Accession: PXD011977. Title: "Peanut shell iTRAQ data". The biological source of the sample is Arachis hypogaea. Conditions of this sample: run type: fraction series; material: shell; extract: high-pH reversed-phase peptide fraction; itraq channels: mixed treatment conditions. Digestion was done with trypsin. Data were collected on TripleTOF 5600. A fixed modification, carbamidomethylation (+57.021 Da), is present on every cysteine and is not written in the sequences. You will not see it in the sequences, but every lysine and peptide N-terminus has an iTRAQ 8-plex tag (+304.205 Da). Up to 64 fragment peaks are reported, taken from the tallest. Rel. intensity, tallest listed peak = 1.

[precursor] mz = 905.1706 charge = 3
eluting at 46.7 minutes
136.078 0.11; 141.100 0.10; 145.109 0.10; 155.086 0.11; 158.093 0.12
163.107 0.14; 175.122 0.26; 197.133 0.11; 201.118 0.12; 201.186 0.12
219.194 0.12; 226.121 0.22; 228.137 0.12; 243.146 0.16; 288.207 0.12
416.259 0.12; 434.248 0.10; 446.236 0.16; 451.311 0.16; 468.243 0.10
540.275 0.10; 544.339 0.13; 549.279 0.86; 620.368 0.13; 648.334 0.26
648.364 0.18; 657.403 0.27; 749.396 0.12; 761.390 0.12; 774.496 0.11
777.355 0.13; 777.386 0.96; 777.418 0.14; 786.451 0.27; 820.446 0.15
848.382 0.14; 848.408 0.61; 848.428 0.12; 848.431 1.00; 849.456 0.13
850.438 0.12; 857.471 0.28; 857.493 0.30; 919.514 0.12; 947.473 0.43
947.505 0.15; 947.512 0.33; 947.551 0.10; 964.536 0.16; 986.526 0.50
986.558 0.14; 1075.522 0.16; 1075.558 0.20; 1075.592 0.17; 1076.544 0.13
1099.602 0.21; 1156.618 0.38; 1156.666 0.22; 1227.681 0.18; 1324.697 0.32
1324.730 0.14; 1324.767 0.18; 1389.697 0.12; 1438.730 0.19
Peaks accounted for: 158.093 y1-NH3; 175.122 y1; 288.207 y2; 416.259 y3; 434.248 b1; 468.243 internal-PAGLE; 549.279 b2; 620.368 a3; 648.364 b3; 657.403 y5; 749.396 a4; 777.386 b4; 786.451 y6; 848.431 b5; 857.493 y7; 947.505 b6; 986.526 y8; 1075.558 b7; 1099.602 y9; 1156.618 y10; 1227.681 y11; 1324.730 y12; 1389.697 b11
Ranking:
1. EDVEAVQISGGPAGLEAELQQLR, probability 99%
PTMs: only the fixed ones; Formula: C109[13C]7H193N32[15N]O41; Calculated mass: 2712.4237 Da; Mass error: +24.4 ppm; Intensity explained: 49%; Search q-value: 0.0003; Neutral mass: 2712.490 Da